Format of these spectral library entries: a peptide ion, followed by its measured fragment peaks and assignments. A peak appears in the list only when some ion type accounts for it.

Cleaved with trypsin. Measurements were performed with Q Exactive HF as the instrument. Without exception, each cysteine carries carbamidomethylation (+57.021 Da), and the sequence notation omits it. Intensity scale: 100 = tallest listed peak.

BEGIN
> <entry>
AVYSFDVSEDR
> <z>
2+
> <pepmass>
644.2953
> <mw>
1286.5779
#m/z 相対強度 帰属
120.081 45 imm(F)
136.075 100 imm(Y)
143.118 63 a2
158.092 7 y1-NH3
171.112 36 b2
175.119 76 y1
290.145 8 y2
506.218 20 y4
605.287 38 y5
720.313 36 y6
867.382 34 y7
954.415 61 y8
1117.473 55 y9
END
Conf.: 0.99

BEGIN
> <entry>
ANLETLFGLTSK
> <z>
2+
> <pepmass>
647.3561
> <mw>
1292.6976
#m/z 相対強度 帰属
120.081 50 imm(F)
129.102 14 y1-H2O
169.060 47 b2-NH3
186.087 100 b2
215.138 17 internal-TL
234.144 12 y2
243.134 18 internal-LE
299.171 22 b3
335.191 15 y3
505.297 25 y5
652.362 42 y6
765.449 22 y7
866.500 71 y8
995.537 52 y9
1108.625 16 y10
END
Conf.: 0.99

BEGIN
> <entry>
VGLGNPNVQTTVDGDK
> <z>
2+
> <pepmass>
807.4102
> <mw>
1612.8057
#m/z 相対強度 帰属
129.102 10 a2
130.086 6 y1-NH3
143.117 5 internal-GL-CO
147.112 21 y1
171.112 8 internal-GL
212.102 24 internal-NP
285.154 6 internal-LGN
311.170 9 internal-PNV
319.159 18 y3
342.176 5 internal-NVQ
413.247 6 a5
424.217 18 b5-NH3
434.187 20 y4
441.244 8 b5
587.288 34 y11 2+
634.298 8 y6
735.348 20 y7
845.395 6 y8-H2O
846.380 10 y8-NH3
863.408 21 y8
962.476 8 y9
1076.511 7 y10
1173.568 100 y11
1287.607 8 y12
1344.636 8 y13
END
Conf.: 0.99